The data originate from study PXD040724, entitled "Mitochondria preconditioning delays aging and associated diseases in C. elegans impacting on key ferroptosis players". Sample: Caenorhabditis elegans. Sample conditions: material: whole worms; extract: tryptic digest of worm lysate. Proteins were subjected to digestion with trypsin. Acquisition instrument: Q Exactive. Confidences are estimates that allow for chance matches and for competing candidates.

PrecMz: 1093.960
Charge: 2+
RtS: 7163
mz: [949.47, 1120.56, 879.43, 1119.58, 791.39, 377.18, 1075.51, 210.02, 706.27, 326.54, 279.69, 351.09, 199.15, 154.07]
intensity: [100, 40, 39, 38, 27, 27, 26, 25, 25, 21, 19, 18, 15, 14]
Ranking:
* DQSSC(cam)GSC(cam)WAVSAAETISDR (60%)
Assigned peaks:
y3+ 377.18
y7+ 791.39
y9+ 949.47
y11+ 1119.58